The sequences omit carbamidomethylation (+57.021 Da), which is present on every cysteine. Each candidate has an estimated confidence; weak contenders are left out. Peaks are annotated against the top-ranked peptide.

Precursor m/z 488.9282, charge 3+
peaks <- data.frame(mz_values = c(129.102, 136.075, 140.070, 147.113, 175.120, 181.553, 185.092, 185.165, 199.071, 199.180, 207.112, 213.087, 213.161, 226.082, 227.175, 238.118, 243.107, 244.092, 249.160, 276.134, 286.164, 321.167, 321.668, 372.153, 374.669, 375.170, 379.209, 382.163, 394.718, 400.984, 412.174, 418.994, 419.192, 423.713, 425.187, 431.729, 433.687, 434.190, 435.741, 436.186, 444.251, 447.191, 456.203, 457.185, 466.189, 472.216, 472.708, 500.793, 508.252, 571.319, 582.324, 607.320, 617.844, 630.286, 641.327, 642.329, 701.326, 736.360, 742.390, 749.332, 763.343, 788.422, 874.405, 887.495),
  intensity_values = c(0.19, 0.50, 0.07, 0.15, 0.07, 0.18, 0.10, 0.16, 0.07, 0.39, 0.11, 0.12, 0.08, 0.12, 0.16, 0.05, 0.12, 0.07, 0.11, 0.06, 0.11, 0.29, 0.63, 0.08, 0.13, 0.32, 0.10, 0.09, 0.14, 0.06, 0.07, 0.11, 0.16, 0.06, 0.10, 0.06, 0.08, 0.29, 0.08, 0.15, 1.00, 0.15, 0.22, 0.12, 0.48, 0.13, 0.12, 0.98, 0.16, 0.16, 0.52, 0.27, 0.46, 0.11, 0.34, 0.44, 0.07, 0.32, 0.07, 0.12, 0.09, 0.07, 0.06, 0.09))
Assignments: 147.11 (y1), 788.42 (y7), 394.72 (y7++), 887.50 (y8), 444.25 (y8++), 500.79 (y9++), 582.32 (y10++), 617.84 (y11++), 129.10 (y1-H2O), 435.74 (y8-NH3++), 213.09 (b2-H2O), 447.19 (b4-H2O), 136.08 (immonium Y)
Leading candidate: ETAYIVERPSTAK
Certainty: near certain
Runners-up: none found
Modified residues: none
Chemical formula: C64H105N17O22
Theoretical neutral mass: 1463.7620 Da
Precursor mass error: +0.5 ppm
Intensity explained: 35%
Bonds covered: 6 of 12
Protein's organism: Mus musculus
Residues whose order the peaks leave open: E1-T2, E7-A12

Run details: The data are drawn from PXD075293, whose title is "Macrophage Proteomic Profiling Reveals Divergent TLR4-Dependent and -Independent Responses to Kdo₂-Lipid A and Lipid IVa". The sample is from Mus musculus. Enzyme: trypsin. Precursors were fragmented using HCD; instrument: LTQ Orbitrap Elite.